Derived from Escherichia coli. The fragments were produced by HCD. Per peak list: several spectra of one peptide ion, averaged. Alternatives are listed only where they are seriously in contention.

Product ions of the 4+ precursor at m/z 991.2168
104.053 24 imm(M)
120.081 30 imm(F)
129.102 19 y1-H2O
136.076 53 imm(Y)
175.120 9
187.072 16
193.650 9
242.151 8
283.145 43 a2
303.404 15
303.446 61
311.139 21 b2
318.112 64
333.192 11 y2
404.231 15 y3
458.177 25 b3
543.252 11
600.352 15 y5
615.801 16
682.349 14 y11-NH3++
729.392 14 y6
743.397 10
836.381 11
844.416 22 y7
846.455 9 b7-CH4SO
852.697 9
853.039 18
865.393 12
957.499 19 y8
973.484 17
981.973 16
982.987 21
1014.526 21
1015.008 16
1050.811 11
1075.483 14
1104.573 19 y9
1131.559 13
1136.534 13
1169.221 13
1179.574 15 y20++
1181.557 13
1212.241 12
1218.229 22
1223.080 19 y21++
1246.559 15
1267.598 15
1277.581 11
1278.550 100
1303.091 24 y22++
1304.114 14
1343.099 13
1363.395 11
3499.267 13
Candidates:
- YFM(+15.99)LNKPQGYVC(+57.02)STDDPDHPTVLYFLDEPVAWK - very likely
PTMs: oxidation on M3 and carbamidomethylation on C12
Formula: C183H261N41O54S2
Explained intensity: 38%
Source protein: Ribosomal small subunit pseudouridine synthase A (rsuA, P0AA43)
Residues: 62-94
Protein's organism: Escherichia coli
Order not fixed by the main ion series: Y1-F2, L4-V11, T14-Y24, P29-V30, W32-K33